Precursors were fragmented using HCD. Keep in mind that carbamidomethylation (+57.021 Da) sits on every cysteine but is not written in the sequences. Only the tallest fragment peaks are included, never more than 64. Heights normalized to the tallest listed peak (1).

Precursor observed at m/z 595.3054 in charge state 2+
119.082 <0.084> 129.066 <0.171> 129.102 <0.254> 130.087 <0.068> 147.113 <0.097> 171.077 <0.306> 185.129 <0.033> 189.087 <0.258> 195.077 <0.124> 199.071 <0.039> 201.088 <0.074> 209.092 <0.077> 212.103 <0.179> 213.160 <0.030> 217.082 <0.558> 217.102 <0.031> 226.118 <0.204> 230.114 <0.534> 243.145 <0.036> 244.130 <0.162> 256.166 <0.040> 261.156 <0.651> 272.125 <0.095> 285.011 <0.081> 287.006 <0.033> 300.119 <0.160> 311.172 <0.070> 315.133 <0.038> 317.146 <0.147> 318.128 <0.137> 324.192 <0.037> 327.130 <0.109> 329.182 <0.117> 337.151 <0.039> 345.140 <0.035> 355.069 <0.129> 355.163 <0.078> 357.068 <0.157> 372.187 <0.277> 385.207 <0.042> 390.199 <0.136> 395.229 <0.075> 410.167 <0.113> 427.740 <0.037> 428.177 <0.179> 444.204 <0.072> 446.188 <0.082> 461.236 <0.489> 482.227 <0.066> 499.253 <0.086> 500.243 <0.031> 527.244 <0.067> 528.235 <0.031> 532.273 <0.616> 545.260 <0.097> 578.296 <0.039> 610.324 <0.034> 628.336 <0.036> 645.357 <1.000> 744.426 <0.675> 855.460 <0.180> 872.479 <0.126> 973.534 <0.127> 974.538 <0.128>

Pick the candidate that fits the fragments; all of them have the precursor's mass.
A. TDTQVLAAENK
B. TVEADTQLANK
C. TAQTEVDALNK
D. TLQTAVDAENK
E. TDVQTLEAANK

Answer A: TDTQVLAAENK.

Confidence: high
Annotated peaks: 129.10 (y1-H2O), 130.09 (y1-NH3), 147.11 (y1), 185.13 (int LA), 189.09 (a2), 199.07 (b2-H2O), 201.09 (int AE), 212.10 (int TQ-H2O), 213.16 (int VL), 217.08 (b2), 230.11 (int TQ), 243.15 (y2-H2O), 244.13 (y2-NH3), 256.17 (int LAA), 261.16 (y2), 272.13 (int AAE), 300.12 (b3-H2O), 311.17 (int TQV-H2O), 315.13 (int AEN), 318.13 (b3), 327.13 (int DTQ-H2O), 329.18 (int TQV), 345.14 (int DTQ), 372.19 (y3-H2O), 385.21 (int LAAE), 390.20 (y3), 427.74 (y8-H2O^2), 428.18 (b4-H2O), 446.19 (b4), 461.24 (y4), 527.24 (b5-H2O), 528.24 (b5-NH3), 532.27 (y5), 545.26 (b5), 628.34 (y6-NH3), 645.36 (y6), 744.43 (y7), 855.46 (y8-NH3), 872.48 (y8), 973.53 (y9), 974.54 (y9 13C)